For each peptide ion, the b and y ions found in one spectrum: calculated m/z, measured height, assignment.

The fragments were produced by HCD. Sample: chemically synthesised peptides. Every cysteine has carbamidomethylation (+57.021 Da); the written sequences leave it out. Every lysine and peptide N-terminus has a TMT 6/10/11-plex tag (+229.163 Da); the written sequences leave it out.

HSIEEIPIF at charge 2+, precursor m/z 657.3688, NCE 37
166.09=20 "y1"
279.17=50 "y2"
348.70=100 "b4(2+)"
367.23=80 "b1"
376.22=120 "y3"
413.22=210 "b5(2+)"
454.26=110 "b2"
469.76=20 "b6(2+)"
567.35=110 "b3"
696.39=250 "b4"
825.43=1000 "b5"
938.51=310 "b6"

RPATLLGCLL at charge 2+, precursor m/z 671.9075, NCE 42
132.10=230 "y1"
245.19=530 "y2"
384.75=720 "b5(2+)"
386.27=690 "b1"
405.22=60 "y3"
441.29=840 "b6(2+)"
469.80=1000 "b7(2+)"
483.32=60 "b2"
549.82=980 "b8(2+)"
554.36=70 "b3"
606.36=90 "b9(2+)"
655.41=280 "b4"
768.49=640 "b5"
881.58=340 "b6"
938.60=700 "b7"
1098.63=220 "b8"

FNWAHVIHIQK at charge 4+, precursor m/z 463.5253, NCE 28
252.67=80 "y2(2+)"
309.21=260 "y3(2+)"
368.57=400 "y7(3+)"
376.28=430 "y1"
377.24=40 "b1"
377.74=150 "y4(2+)"
392.25=70 "y8(3+)"
412.23=160 "b8(3+)"
434.28=170 "y5(2+)"
443.23=370 "b5(2+)"
449.92=30 "b9(3+)"
454.27=40 "y9(3+)"
483.82=360 "y6(2+)"
491.28=360 "b2"
492.29=120 "y10(3+)"
492.61=110 "b10(3+)"
492.77=300 "b6(2+)"
504.33=670 "y2"
549.31=260 "b7(2+)"
552.35=1000 "y7(2+)"
587.87=170 "y8(2+)"
617.42=120 "y3"
617.84=430 "b8(2+)"
674.38=40 "b9(2+)"
677.36=220 "b3"
748.40=160 "b4"
754.48=60 "y4"
867.56=50 "y5"
885.46=10 "b5"
984.53=20 "b6"
1097.61=40 "b7"

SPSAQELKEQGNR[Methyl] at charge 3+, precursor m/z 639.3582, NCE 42
189.13=580 "y1"
303.18=40 "y2"
317.20=1000 "b1"
360.20=160 "y3"
487.78=70 "y6(2+)"
488.26=340 "y4"
501.29=250 "b3"
544.32=390 "y7(2+)"
572.32=310 "b4"
608.85=60 "y8(2+)"
617.30=170 "y5"
650.39=170 "b8(2+)"
672.88=50 "y9(2+)"
700.38=230 "b5"
708.39=100 "y10(2+)"
714.91=160 "b9(2+)"
751.91=100 "y11(2+)"
778.94=80 "b10(2+)"
800.44=640 "y12(2+)"
807.45=60 "b11(2+)"
829.43=260 "b6"
864.47=100 "b12(2+)"
942.51=90 "b7"
974.56=100 "y6"
1087.64=40 "y7"
1216.68=40 "y8"
1344.74=30 "y9"
1415.78=30 "y10"
1502.81=20 "y11"

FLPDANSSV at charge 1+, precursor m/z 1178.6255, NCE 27
377.24=320 "b1"
490.32=1000 "b2"
587.38=30 "b3"
689.31=390 "y7"
702.40=630 "b4"
773.44=210 "b5"
802.39=190 "y8"
887.48=210 "b6"
974.51=220 "b7"
1061.55=160 "b8"

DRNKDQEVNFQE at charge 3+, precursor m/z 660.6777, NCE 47
148.06=180 "y1"
251.15=60 "b2(2+)"
345.20=250 "b1"
486.80=120 "b4(2+)"
501.30=150 "b2"
544.32=1000 "b5(2+)"
608.35=220 "b6(2+)"
615.34=160 "b3"
672.87=550 "b7(2+)"
722.40=90 "b8(2+)"
779.42=330 "b9(2+)"
1087.63=50 "b5"
1344.73=60 "b7"

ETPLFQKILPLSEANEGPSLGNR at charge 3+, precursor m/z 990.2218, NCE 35
175.12=110 "y1"
289.16=30 "y2"
346.18=90 "y3"
359.21=410 "b1"
459.27=60 "y4"
460.26=390 "b2"
643.35=90 "y6"
651.89=770 "b7(2+)"
670.40=160 "b4"
700.37=470 "y7"
708.44=920 "b8(2+)"
764.98=1000 "b9(2+)"
813.51=80 "b10(2+)"
817.47=130 "b5"
829.42=50 "y8"
870.05=150 "b11(2+)"
913.56=40 "b12(2+)"
943.46=120 "y9"
945.52=140 "b6"
978.08=110 "b13(2+)"
1012.57=60 "y17(2+)"
1076.60=50 "y18(2+)"
1135.15=60 "b16(2+)"
1143.54=70 "y11"
1150.13=30 "y19(2+)"
1163.66=60 "b17(2+)"
1230.57=210 "y12"
1255.20=130 "y21(2+)"
1255.70=310 "b19(2+)"
1302.78=50 "b7"
1305.73=90 "y22(2+)"
1343.66=60 "y13"
1397.77=80 "b22(2+)"
1415.87=40 "b8"
1440.71=870 "y14"
1528.95=40 "b9"
1553.79=220 "y15"
1666.88=90 "y16"

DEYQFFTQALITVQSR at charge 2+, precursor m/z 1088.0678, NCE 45
175.12=320 "y1"
262.15=100 "y2"
345.20=940 "b1"
390.21=90 "y3"
474.24=1000 "b2"
489.28=100 "y4"
590.33=160 "y5"
637.30=530 "b3"
703.41=50 "y6"
765.36=790 "b4"
816.49=50 "y7"
887.53=40 "y8"
912.43=520 "b5"
1015.59=80 "y9"
1059.50=160 "b6"
1116.64=70 "y10"
1160.55=80 "b7"
1263.71=60 "y11"
1288.60=50 "b8"
1359.64=40 "b9"
1410.77=70 "y12"

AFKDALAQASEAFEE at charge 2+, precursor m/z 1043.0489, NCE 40
148.06=30 "y1"
301.21=150 "b1"
424.17=20 "y3"
448.28=80 "b2"
588.36=670 "b7(2+)"
652.39=1000 "b8(2+)"
687.91=510 "b9(2+)"
731.43=320 "b10(2+)"
795.95=230 "b11(2+)"
805.53=60 "b3"
831.47=70 "b12(2+)"
920.56=310 "b4"
991.60=160 "b5"
1104.68=150 "b6"
1175.72=120 "b7"
1303.78=50 "b8"
1374.81=20 "b9"